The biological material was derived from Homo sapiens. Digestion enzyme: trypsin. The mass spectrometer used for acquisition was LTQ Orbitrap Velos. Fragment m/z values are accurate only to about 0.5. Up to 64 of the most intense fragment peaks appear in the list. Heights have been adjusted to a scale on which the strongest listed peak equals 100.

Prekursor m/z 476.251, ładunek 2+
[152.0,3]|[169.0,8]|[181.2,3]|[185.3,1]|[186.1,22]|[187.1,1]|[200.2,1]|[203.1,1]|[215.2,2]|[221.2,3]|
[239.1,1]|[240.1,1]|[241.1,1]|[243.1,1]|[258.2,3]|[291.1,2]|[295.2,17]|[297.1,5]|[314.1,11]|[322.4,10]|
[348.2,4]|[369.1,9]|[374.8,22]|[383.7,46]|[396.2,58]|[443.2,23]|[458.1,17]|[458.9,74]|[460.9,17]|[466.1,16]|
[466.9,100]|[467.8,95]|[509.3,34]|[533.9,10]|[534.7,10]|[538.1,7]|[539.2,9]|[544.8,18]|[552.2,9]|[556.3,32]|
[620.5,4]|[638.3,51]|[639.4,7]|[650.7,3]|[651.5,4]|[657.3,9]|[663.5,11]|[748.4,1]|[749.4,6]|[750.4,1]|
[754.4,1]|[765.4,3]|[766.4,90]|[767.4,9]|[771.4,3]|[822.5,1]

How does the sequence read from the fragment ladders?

Precursor m/z = 476.251, charge = 2+, neutral mass = 950.487 Da.

y ladder, read from the C-terminal end, beginning with water plus a proton (19.018):
y? 181.2: +162.2 = an unread stretch
y? 295.2: +114.0 = N
y? 396.2: +101.0 = T
y? 509.3: +113.1 = L/I
y? 638.3: +129.0 = E
y? 766.4: +128.1 = K/Q
How far from the last y ion to MH+? 185.1 = a mass that would fit A + N, or G + K/Q

The b ladder begins at 1.007 (a proton) and is read from the N-terminus:
b2 186.1: +185.1 = a mass that would fit A + N, or G + K/Q
b3 314.1: +128.0 = K/Q
b4 443.2: +129.1 = E
b5 556.3: +113.1 = L/I
b6 657.3: +101.0 = T
b7 771.4: +114.1 = N
The whole peptide (MH+ - H2O) lies 162.1 above the last b ion, matching an unread stretch

Sequence with mass gaps: [185.1 Da](K/Q)ELTN[162.2 Da]. Each L may be isoleucine.

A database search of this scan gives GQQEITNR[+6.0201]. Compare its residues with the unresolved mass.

The gap of 185.1 is GQ, calculated 185.080.
The gap of 162.2 is R[+6.0201], calculated 162.121.
The whole peptide comes to 950.488 Da, against 950.487 measured.

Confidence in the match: 99%
Matched peaks: 169.0 (b2-NH3), 181.2 (y1), 186.1 (b2), 295.2 (y2), 297.1 (b3-NH3), 314.1 (b3), 374.8 (y6-H2O^2+), 383.7 (y6^2+), 396.2 (y3), 443.2 (b4), 466.9 (prec-H2O^2+), 509.3 (y4), 538.1 (b5-H2O), 539.2 (b5-NH3), 556.3 (b5), 638.3 (y5), 657.3 (b6), 748.4 (y6-H2O), 749.4 (y6-NH3), 750.4 (y6-NH3 iso1), 766.4 (y6), 767.4 (y6 iso1), 771.4 (b7)